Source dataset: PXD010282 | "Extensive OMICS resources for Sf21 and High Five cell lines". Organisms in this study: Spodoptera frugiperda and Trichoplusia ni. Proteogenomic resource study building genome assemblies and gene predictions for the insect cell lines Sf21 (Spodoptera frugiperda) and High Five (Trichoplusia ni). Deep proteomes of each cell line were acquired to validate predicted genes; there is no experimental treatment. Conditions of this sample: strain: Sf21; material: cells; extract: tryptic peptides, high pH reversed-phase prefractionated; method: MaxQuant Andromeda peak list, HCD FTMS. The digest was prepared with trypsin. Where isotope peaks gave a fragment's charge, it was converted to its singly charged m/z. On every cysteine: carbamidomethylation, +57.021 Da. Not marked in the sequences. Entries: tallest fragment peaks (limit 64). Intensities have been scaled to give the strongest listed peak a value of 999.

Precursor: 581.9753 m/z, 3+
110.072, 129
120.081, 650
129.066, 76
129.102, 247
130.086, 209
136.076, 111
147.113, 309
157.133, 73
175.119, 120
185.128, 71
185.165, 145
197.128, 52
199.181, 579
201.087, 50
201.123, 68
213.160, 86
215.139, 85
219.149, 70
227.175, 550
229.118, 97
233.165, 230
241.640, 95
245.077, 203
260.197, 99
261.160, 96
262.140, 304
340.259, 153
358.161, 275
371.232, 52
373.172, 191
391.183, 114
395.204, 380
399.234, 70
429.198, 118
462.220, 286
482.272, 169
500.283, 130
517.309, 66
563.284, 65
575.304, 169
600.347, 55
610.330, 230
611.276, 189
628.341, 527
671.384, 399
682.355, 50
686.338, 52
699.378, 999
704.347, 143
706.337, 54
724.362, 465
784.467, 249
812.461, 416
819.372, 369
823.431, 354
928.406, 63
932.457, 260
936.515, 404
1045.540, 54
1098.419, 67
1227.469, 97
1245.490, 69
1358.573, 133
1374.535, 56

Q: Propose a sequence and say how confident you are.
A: RELTQALLDELAEDK
Estimated probability: 99%

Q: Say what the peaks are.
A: 147.11 y1+; 262.14 y2+; 391.18 y3+; 462.22 y4+; 575.30 y5+; 704.35 y6+; 819.37 y7+; 932.46 y8+; 1045.54 y9+; 399.23 b3+; 500.28 b4+; 628.34 b5+; 699.38 b6+; 812.46 b7+; 129.10 y1-H2O+; 130.09 y1-NH3+; 373.17 y3-H2O+; 686.34 y6-H2O+; 482.27 b4-H2O+; 241.64 b4-H2O++; 610.33 b5-H2O+; 682.36 b6-NH3+; 600.35 a5+; 671.38 a6+; 784.47 a7+; 157.13 internal AL-CO; 185.13 internal AL; 197.13 internal LT-H2O; 199.18 internal LL-CO; 201.09 internal AE; 201.12 internal LD-CO; 215.14 internal LT; 227.18 internal LL; 229.12 internal LD; 245.08 internal DE; 358.16 internal LDE; 429.20 internal DELA